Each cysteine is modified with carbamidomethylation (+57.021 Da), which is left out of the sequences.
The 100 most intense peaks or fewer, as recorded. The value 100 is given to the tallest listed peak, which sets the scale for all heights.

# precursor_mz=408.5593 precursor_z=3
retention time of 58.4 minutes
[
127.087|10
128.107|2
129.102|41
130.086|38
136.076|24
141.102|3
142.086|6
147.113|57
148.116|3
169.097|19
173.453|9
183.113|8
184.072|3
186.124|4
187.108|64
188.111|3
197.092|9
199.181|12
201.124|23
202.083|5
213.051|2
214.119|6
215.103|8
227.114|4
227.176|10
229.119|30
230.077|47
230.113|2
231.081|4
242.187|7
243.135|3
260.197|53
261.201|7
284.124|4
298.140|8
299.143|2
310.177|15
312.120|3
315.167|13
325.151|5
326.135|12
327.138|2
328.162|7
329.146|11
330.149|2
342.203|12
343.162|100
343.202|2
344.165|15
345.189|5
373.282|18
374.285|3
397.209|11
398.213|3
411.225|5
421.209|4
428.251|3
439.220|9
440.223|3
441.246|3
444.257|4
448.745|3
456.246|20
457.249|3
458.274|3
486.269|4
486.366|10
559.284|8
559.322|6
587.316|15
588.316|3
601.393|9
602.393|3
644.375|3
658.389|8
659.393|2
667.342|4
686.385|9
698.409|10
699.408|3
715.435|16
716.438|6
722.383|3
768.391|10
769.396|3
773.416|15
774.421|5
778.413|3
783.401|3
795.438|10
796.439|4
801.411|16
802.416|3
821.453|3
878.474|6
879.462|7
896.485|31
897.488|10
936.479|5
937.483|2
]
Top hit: IDVTSRLEYK
Posterior probability: 0.99
Calculated mass: 1222.6558 Da
Error: +0.3 ppm
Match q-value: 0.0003
Protein: Major outer membrane protein (HMPREF0397_1003, D5RCR8)
Position in protein: 147-156
Organism: Fusobacterium nucleatum
Residues whose order the peaks leave open: I1-D2, S5-L7
Explained peaks: 129.102 y1-H2O; 130.086 y1-NH3; 136.076 immonium Y; 147.113 y1; 148.116 y1 isotope; 201.124 a2; 229.119 b2; 310.177 y2; 345.189 TSR internal; 411.225 b4-H2O; 421.209 y3-H2O; 439.220 y3; 440.223 y3 isotope; 444.257 VTSR internal; 448.745 y7++; 458.274 TSRL internal; 486.269 SRLE internal; 778.413 y6-NH3; 795.438 y6; 796.439 y6 isotope; 878.474 y7-H2O; 879.462 y7-NH3; 896.485 y7; 897.488 y7 isotope

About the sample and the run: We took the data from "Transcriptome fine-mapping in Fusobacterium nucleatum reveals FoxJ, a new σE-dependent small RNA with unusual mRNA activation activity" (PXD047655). Source species: Fusobacterium nucleatum subsp. nucleatum ATCC 23726. Sample conditions: strain: ATCC 23726; material: cells; genome: NZ_CP028109.1. Cleaved with trypsin. The instrument in this experiment was Orbitrap Fusion; ions were fragmented by HCD.